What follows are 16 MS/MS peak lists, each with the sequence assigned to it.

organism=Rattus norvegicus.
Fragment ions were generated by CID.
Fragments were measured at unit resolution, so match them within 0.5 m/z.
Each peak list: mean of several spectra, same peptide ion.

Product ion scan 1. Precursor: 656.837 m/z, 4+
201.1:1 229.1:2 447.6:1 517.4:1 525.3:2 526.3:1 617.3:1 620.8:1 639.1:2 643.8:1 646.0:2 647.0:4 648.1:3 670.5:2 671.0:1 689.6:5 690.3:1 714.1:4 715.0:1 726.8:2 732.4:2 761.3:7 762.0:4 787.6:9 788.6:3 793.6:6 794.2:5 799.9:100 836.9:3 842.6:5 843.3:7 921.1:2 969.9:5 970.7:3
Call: VEDSQKPPGIFSPEEMLHELLTK [90%]
Calculated monoisotopic mass: 2623.3204 Da
Bond coverage: 7 of 22
Peak identities: 647.0 y17³⁺; 689.6 y18³⁺; 714.1 y12²⁺; 761.3 y20³⁺; 787.6 y13²⁺; 799.9 y21³⁺; 842.6 y22³⁺; 969.9 y17²⁺

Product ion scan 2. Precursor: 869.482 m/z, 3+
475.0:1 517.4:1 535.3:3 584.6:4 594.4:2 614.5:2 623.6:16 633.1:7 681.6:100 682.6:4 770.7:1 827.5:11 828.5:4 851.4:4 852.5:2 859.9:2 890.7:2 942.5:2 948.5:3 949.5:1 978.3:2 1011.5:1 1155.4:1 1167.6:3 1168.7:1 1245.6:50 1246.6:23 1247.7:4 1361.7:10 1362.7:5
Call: SPLPQEPPRKDPPPKDPVIETIR [90%]
Calculated monoisotopic mass: 2605.4228 Da
Bond coverage: 6 of 22
Protein match: Alpha-1-inhibitor 3 (A1i3, P14046)
Protein's organism: Rattus norvegicus
Peak identities: 623.6 b11²⁺; 633.1 y11²⁺; 681.6 y12²⁺; 827.5 y7; 828.5 y7 isotope; 942.5 y8; 978.3 y17²⁺; 1167.6 y10; 1168.7 y10 isotope; 1245.6 b11; 1246.6 b11 isotope; 1361.7 y12; 1362.7 y12 isotope

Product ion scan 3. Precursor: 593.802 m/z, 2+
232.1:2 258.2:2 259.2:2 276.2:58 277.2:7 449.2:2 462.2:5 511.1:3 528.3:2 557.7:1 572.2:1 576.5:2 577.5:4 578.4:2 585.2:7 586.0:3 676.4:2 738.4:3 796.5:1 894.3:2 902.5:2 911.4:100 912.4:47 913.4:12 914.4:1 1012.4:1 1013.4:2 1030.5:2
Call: RQPEVWDTR [99%]
Calculated monoisotopic mass: 1185.5891 Da
Bond coverage: 3 of 8
Peak identities: 276.2 y2; 577.5 y4; 578.4 y4 isotope; 796.5 b6; 911.4 b7; 912.4 b7 isotope

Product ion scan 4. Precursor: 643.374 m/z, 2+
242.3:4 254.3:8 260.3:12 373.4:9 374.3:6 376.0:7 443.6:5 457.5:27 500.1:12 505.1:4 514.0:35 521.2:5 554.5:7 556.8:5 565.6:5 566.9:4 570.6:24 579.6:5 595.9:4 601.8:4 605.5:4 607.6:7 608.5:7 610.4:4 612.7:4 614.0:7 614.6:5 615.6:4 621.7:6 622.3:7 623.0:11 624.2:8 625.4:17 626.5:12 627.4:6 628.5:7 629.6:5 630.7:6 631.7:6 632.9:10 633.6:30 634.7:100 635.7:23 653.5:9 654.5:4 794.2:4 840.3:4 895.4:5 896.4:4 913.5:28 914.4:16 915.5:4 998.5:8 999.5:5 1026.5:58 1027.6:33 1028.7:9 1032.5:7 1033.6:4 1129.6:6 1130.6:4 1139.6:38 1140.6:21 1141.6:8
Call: RPHYVPYILK [99%]
Calculated monoisotopic mass: 1284.7343 Da
Bond coverage: 7 of 9
Protein match: Hepatic sodium/bile acid cotransporter (Slc10a1, P26435)
Protein's organism: Rattus norvegicus
Peak identities: 242.3 y2-H2O; 254.3 b2; 260.3 y2; 373.4 y3; 457.5 b7²⁺; 514.0 b8²⁺; 554.5 b4; 565.6 y9²⁺; 570.6 b9²⁺; 625.4 a5; 633.6 y5; 634.7 prec-H2O²⁺; 653.5 b5; 654.5 b5 isotope; 913.5 b7; 914.4 b7 isotope; 1026.5 b8; 1027.6 b8 isotope; 1129.6 y9; 1130.6 y9 isotope; 1139.6 b9; 1140.6 b9 isotope

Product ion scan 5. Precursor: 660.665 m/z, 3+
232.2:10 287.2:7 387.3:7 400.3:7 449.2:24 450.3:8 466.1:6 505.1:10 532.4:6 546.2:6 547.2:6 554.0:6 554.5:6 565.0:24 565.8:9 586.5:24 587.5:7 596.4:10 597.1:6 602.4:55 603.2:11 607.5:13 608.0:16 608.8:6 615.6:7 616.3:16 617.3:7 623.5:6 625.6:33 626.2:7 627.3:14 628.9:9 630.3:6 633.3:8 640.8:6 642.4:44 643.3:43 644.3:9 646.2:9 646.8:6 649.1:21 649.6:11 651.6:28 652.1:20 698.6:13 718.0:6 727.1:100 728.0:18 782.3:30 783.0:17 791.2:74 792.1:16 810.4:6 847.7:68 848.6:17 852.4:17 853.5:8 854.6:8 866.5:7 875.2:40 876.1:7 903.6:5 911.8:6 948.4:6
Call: TGQLQGSHYRPSAVHEGR [99%]
Calculated monoisotopic mass: 1978.9722 Da
Bond coverage: 11 of 17
Protein match: Prosaposin receptor GPR37 (Gpr37, Q9QYC6)
Protein's organism: Rattus norvegicus
Peak identities: 232.2 y2; 287.2 b3; 400.3 b4; 505.1 y9²⁺; 565.0 b10²⁺; 586.5 y10²⁺; 627.3 y17³⁺; 698.6 y12²⁺; 727.1 y13²⁺; 791.2 y14²⁺; 810.4 b15²⁺; 847.7 y15²⁺; 852.4 y8; 853.5 y8 isotope; 875.2 b16²⁺; 903.6 b17²⁺

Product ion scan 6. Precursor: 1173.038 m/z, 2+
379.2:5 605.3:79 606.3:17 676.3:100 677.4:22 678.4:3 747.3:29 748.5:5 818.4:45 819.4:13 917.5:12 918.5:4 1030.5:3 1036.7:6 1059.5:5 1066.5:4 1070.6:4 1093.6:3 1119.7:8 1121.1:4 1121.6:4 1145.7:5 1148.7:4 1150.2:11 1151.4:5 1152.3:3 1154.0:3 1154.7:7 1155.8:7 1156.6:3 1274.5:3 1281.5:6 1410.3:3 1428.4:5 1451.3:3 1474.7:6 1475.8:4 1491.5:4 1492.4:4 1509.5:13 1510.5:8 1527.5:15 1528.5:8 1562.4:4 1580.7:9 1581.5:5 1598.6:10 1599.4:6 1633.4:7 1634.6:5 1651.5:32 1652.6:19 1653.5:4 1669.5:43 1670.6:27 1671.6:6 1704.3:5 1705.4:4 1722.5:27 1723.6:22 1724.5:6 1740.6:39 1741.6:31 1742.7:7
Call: QGHLQENEIECM(+15.99)VAAEIMQR [90%]
Calculated monoisotopic mass: 2344.0610 Da
Bond coverage: 5 of 19
Peak identities: 676.3 y5; 677.4 y5 isotope; 747.3 y6; 818.4 y7; 819.4 y7 isotope; 917.5 y8; 1281.5 b11; 1428.4 b12; 1509.5 b13-H2O; 1527.5 b13; 1528.5 b13 isotope; 1580.7 b14-H2O; 1598.6 b14; 1599.4 b14 isotope; 1651.5 b15-H2O; 1669.5 b15; 1670.6 b15 isotope

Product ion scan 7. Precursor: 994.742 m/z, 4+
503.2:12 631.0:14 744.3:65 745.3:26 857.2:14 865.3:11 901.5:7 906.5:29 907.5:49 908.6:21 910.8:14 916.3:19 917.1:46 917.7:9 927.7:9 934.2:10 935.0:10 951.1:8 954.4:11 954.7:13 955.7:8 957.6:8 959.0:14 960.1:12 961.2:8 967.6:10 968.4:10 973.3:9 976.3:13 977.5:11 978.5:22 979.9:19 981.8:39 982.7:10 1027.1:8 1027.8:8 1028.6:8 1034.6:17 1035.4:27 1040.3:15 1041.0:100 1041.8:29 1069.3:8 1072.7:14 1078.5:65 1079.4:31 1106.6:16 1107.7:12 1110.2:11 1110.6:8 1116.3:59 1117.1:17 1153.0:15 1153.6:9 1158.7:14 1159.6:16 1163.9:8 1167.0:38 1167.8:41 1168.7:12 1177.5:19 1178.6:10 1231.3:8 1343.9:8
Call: Q(-17.03)EDFQLLC(+57.02)PDGTKKPVTEFATC(+57.02)HLAQAPNHVVVSR [90%]
Calculated monoisotopic mass: 3974.9407 Da
Bond coverage: 12 of 34
Protein match: Serotransferrin (Tf, P12346)
Protein's organism: Rattus norvegicus
Peak identities: 503.2 b4; 744.3 b6; 745.3 b6 isotope; 907.5 y8; 908.6 y8 isotope; 957.6 b25³⁺; 978.5 y9; 1035.4 b18²⁺; 1069.3 y19²⁺; 1078.5 y29³⁺; 1106.6 y10; 1107.7 y10 isotope; 1116.3 y30³⁺; 1159.6 y11-H2O; 1167.0 y21²⁺; 1177.5 y11; 1178.6 y11 isotope; 1231.3 y22²⁺; 1343.9 b23²⁺

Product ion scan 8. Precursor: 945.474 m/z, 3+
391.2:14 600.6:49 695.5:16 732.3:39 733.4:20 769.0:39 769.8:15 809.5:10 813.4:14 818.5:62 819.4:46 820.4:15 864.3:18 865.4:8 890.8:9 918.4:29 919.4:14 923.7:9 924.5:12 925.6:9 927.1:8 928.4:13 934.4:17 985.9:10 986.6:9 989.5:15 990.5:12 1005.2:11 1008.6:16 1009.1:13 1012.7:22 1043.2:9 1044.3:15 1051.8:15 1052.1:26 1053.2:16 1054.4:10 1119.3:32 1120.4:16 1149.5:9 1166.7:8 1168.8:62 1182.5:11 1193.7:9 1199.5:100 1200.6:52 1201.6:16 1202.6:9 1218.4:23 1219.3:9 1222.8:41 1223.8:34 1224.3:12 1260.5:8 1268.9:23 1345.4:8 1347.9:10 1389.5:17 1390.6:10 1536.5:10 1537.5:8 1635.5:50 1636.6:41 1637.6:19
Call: TVGAEFQMPWLEFVPIAVSNNIDEK [90%]
Calculated monoisotopic mass: 2833.3997 Da
Bond coverage: 10 of 24
Protein match: Nicotinate phosphoribosyltransferase (Naprt, Q6XQN1)
Protein's organism: Rattus norvegicus
Peak identities: 391.2 y3; 600.6 y11²⁺; 695.5 b12²⁺; 732.3 y6; 769.0 b13²⁺; 809.5 b14-H2O²⁺; 818.5 b14²⁺; 864.3 b8; 865.4 b8 isotope; 918.4 y8; 919.4 y8 isotope; 923.7 b16²⁺; 985.9 y17²⁺; 989.5 y9; 990.5 y9 isotope; 1008.6 b18²⁺; 1051.8 y18²⁺ or b19²⁺; 1182.5 y11-NH3; 1199.5 y11; 1200.6 y11 isotope; 1222.8 b22²⁺; 1260.5 b11; 1389.5 b12; 1390.6 b12 isotope; 1536.5 b13; 1537.5 b13 isotope; 1635.5 b14; 1636.6 b14 isotope

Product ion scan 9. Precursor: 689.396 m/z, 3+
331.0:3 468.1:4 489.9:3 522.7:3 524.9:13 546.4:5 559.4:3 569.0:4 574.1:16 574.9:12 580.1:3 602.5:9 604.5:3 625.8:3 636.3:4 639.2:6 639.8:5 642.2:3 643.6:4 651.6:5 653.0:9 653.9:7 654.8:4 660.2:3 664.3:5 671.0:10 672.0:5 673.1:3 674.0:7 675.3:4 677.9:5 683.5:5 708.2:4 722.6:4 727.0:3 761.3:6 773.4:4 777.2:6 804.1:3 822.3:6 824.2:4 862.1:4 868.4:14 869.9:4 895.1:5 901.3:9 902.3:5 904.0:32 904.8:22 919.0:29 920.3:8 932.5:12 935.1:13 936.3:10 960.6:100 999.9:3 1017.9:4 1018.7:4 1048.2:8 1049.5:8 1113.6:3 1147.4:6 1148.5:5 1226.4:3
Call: SPPSIGIAVILVGTSDEVAIK [99%]
Calculated monoisotopic mass: 2065.1671 Da
Bond coverage: 10 of 20
Protein match: Glutamate receptor ionotropic, NMDA 2B (Grin2b, Q00960)
Protein's organism: Rattus norvegicus
Peak identities: 331.0 y3; 468.1 b10²⁺; 524.9 b11²⁺; 574.1 b12²⁺; 602.5 b13²⁺; 653.0 b14²⁺; 674.0 y6; 804.1 b9-H2O; 822.3 b9; 862.1 y8; 868.4 b18²⁺; 904.0 b19²⁺; 919.0 y9; 932.5 y19-H2O²⁺; 935.1 b10; 960.6 b20²⁺; 1048.2 b11; 1147.4 b12; 1148.5 b12 isotope

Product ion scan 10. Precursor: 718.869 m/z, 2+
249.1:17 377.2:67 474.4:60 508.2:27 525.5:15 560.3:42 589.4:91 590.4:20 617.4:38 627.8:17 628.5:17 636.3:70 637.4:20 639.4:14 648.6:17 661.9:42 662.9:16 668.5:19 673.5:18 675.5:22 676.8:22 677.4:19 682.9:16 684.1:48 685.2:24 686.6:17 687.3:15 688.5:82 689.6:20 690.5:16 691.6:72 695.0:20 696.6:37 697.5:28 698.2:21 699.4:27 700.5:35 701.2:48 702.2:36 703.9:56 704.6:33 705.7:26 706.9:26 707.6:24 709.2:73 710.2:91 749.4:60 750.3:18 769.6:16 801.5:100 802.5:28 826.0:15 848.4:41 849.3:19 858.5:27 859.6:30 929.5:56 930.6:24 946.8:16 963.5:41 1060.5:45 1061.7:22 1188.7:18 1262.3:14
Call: Q(-17.03)HQMQLVDSIVR [99%]
Calculated monoisotopic mass: 1435.7242 Da
Bond coverage: 7 of 11
Protein match: Nucleoprotein TPR (Tpr, F1MA98)
Protein's organism: Rattus norvegicus
Peak identities: 249.1 b2; 377.2 b3; 474.4 y4; 508.2 b4; 589.4 y5; 590.4 y5 isotope; 636.3 b5; 637.4 b5 isotope; 688.5 y6; 689.6 y6 isotope; 710.2 prec-H2O²⁺; 749.4 b6; 750.3 b6 isotope; 801.5 y7; 802.5 y7 isotope; 848.4 b7; 849.3 b7 isotope; 929.5 y8; 930.6 y8 isotope; 963.5 b8; 1060.5 y9; 1061.7 y9 isotope; 1188.7 y10

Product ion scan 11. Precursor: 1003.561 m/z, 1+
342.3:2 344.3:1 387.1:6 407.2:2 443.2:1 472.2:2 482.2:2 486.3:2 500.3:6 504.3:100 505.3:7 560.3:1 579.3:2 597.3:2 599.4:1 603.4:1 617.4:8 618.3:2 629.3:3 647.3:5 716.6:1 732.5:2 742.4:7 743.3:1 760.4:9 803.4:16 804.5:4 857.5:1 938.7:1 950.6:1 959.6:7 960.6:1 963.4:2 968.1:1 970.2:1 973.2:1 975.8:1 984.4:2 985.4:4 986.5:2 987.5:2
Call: TVWIPYPK [99%]
Calculated monoisotopic mass: 1002.5539 Da
Bond coverage: 5 of 7
Protein match: Dipeptidyl peptidase 4 (Dpp4, P14740)
Protein's organism: Rattus norvegicus
Peak identities: 500.3 b4; 504.3 y4; 505.3 y4 isotope; 579.3 b5-H2O; 597.3 b5; 617.4 y5; 618.3 y5 isotope; 742.4 b6-H2O; 743.3 b6-H2O isotope; 760.4 b6; 803.4 y6; 804.5 y6 isotope

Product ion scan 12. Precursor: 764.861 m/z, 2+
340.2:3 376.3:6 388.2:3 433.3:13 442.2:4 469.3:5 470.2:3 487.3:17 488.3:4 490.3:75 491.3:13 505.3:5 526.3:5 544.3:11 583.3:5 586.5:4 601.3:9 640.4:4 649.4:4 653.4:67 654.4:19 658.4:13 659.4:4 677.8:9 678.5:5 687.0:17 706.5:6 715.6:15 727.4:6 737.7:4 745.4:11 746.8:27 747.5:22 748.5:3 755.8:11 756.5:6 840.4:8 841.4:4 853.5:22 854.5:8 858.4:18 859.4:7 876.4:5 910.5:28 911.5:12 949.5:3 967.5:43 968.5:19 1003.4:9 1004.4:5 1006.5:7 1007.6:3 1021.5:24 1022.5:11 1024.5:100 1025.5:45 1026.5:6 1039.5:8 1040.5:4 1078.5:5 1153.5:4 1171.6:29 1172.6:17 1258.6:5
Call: VGGGSFGGGSLYGGGGSR [99%]
Calculated monoisotopic mass: 1527.7066 Da
Bond coverage: 12 of 17
Protein match: Keratin, type I cytoskeletal 15 (Krt15, Q6IFV3)
Protein's organism: Rattus norvegicus
Peak identities: 340.2 b5-H2O; 376.3 y4; 433.3 y5; 487.3 b6-H2O; 490.3 y6; 491.3 y6 isotope; 505.3 b6; 544.3 b7-H2O; 586.5 y13²⁺; 601.3 b8-H2O; 653.4 y7; 654.4 y7 isotope; 658.4 b9-H2O or y15²⁺; 687.0 y16²⁺; 715.6 y17²⁺; 745.4 b10-H2O; 755.8 prec-H2O²⁺; 853.5 y9; 854.5 y9 isotope; 858.4 b11-H2O; 859.4 b11-H2O isotope; 876.4 b11; 910.5 y10; 911.5 y10 isotope; 949.5 y11-H2O; 967.5 y11; 968.5 y11 isotope; 1006.5 y12-H2O; 1021.5 b12-H2O; 1022.5 b12-H2O isotope; 1024.5 y12; 1025.5 y12 isotope; 1039.5 b12; 1040.5 b12 isotope; 1078.5 b13-H2O; 1171.6 y13; 1172.6 y13 isotope; 1258.6 y14

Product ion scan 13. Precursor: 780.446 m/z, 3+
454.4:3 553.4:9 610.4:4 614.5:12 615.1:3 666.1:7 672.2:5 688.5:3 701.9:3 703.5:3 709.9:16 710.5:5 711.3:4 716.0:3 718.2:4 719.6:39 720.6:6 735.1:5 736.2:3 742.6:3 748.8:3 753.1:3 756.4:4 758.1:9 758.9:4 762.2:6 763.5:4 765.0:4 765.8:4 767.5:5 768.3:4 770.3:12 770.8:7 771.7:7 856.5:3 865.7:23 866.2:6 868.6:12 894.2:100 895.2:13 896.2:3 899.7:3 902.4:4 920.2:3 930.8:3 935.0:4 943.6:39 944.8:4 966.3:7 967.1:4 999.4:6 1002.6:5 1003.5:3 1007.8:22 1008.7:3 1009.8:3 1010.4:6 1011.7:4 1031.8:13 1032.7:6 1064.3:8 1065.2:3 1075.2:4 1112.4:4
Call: VLIQVGYEPLPPTIGRNIFGR [90%]
Calculated monoisotopic mass: 2338.3161 Da
Bond coverage: 8 of 20
Peak identities: 553.4 b5; 610.4 b6; 614.5 y11²⁺; 709.9 y19³⁺; 719.6 y13²⁺; 865.7 y15²⁺; 894.2 y16²⁺; 902.4 b8; 943.6 y17²⁺; 999.4 b9; 1007.8 y18²⁺; 1064.3 y19²⁺

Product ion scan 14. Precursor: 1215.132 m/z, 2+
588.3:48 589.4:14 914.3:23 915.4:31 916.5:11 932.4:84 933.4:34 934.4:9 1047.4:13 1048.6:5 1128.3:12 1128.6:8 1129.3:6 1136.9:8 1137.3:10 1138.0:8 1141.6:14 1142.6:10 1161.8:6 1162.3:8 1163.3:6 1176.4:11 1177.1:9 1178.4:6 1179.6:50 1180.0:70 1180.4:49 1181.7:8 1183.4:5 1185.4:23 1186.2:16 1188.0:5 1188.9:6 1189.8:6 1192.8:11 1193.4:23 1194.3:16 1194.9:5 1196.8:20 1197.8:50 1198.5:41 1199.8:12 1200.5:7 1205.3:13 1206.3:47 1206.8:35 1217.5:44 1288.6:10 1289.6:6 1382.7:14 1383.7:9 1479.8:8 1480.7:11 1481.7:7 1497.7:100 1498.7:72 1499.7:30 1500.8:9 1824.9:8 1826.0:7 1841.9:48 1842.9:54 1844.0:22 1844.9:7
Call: RALVFQPVTELKDQTDFEHR [90%]
Calculated monoisotopic mass: 2428.2499 Da
Bond coverage: 6 of 19
Protein match: ATP-dependent 6-phosphofructokinase, muscle type (Pfkm, P47858)
Protein's organism: Rattus norvegicus
Peak identities: 588.3 y4; 589.4 y4 isotope; 914.3 y7-H2O; 915.4 y7-NH3; 916.5 y7-NH3 isotope; 932.4 y7; 933.4 y7 isotope; 1047.4 y8; 1048.6 y8 isotope; 1128.3 b19²⁺ or y19-H2O²⁺; 1137.3 y19²⁺; 1141.6 b10; 1142.6 b10 isotope; 1206.3 prec-H2O²⁺; 1288.6 y10; 1289.6 y10 isotope; 1382.7 b12; 1383.7 b12 isotope; 1479.8 b13-H2O; 1480.7 b13-NH3; 1481.7 b13-NH3 isotope; 1497.7 b13; 1498.7 b13 isotope; 1824.9 b16-NH3 or y15-H2O; 1841.9 b16; 1842.9 y15; 1844.0 y15 isotope

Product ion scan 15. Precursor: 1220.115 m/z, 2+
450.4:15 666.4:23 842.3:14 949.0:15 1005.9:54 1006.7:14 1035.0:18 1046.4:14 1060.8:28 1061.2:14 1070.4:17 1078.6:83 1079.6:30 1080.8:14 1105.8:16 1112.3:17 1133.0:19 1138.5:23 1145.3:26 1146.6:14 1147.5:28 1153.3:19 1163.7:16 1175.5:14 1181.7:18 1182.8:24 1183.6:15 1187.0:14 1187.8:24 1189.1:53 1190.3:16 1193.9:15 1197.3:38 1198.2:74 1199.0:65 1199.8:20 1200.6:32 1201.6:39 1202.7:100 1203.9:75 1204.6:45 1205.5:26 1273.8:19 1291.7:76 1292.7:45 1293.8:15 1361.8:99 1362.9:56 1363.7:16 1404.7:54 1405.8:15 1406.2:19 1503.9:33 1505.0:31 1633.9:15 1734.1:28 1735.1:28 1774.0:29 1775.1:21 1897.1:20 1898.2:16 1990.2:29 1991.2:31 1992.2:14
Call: WNELYTEVLGRPTTLSETMAK [99%]
Calculated monoisotopic mass: 2438.2152 Da
Bond coverage: 10 of 20
Peak identities: 450.4 y4; 666.4 y6; 949.0 y17²⁺; 1005.9 y18²⁺; 1061.2 y19-H2O²⁺; 1070.4 y19²⁺; 1078.6 y10; 1079.6 y10 isotope; 1273.8 y12-H2O; 1291.7 y12; 1292.7 y12 isotope; 1361.8 b11; 1362.9 b11 isotope; 1404.7 y13; 1405.8 y13 isotope; 1503.9 y14; 1505.0 y14 isotope; 1734.1 y16; 1735.1 y16 isotope; 1774.0 b15; 1775.1 b15 isotope; 1897.1 y17; 1898.2 y17 isotope; 1990.2 b17; 1991.2 b17 isotope

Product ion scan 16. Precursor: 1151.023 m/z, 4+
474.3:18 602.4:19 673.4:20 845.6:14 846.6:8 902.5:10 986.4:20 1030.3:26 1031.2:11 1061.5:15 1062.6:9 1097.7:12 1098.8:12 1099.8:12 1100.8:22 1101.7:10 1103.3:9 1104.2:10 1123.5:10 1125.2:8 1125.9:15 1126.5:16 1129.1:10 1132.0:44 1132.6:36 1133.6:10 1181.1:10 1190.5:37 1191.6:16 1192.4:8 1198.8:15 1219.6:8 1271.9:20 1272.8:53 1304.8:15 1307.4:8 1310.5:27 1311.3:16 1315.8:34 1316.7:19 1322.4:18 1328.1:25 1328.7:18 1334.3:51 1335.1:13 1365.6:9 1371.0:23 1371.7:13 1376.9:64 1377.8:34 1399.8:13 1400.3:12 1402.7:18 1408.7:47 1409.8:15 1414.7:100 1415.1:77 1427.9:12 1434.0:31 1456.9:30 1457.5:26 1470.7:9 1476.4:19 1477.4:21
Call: SLDKEVSEAFTSTGFDC(+57.02)HTSPVFSPANPESSVEDC(+57.02)LAQLGER [90%]
Calculated monoisotopic mass: 4600.0646 Da
Bond coverage: 13 of 41
Peak identities: 474.3 y4; 602.4 y5; 673.4 y6; 845.6 y15²⁺; 902.5 y16²⁺; 1030.3 y19²⁺; 1061.5 y9; 1062.6 y9 isotope; 1100.8 b20²⁺; 1132.6 y31³⁺; 1181.1 b33³⁺; 1190.5 y10; 1191.6 y10 isotope; 1198.8 b22²⁺; 1315.8 b24²⁺; 1334.3 b37³⁺; 1376.9 y12 or b38³⁺; 1399.8 b26²⁺; 1414.7 b39³⁺; 1456.9 b27²⁺